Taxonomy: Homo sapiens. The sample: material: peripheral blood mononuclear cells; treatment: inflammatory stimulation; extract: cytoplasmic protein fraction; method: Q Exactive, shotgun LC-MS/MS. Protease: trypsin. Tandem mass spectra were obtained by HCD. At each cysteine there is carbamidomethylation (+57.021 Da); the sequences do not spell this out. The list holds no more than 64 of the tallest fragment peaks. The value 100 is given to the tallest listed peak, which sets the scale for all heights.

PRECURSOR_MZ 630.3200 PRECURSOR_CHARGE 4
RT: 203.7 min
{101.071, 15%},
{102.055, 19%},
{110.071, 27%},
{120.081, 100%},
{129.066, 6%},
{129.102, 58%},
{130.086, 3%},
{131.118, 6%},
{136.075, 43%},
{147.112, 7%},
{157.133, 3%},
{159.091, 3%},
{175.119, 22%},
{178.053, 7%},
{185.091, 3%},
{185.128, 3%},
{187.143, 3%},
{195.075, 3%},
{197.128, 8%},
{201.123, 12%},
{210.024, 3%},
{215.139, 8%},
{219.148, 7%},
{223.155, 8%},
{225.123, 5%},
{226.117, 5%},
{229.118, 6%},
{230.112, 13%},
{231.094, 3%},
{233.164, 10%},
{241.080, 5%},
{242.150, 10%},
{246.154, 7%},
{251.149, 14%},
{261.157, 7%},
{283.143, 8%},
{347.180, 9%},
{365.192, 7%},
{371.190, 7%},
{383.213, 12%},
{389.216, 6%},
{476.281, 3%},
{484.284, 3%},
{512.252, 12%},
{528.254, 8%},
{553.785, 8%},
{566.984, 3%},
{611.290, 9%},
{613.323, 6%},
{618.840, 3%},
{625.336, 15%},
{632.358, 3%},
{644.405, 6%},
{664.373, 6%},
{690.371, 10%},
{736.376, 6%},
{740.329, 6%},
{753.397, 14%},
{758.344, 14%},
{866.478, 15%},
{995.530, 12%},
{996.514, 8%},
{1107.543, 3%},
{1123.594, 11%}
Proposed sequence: HLNYTEFTQFLQELQLEHAR selected as M+1
Match confidence: 90%
Modifications: none; Bonds covered: 14 of 19; Organism: Homo sapiens
Fragment annotation: 175.119 y1, 246.154 y2, 383.213 y3, 512.252 y4, 625.336 y5, 753.397 y6, 866.478 y7, 995.530 y8, 1123.594 y9, 618.840 y10^2, 251.149 b2, 365.192 b3, 528.254 b4, 758.344 b6, 736.376 y6-17, 553.785 y9-17^2, 347.180 b3-18, 611.290 b5-18, 740.329 b6-18, 223.155 a2, 230.112 TQ internal, 231.094 TE internal, 233.164 FL-28 internal, 242.150 LQ internal, 261.157 FL internal, 371.190 LQE internal, 389.216 QFL internal, 101.071 imm Q, 102.055 imm E, 110.071 imm H, 120.081 imm F, 136.075 imm Y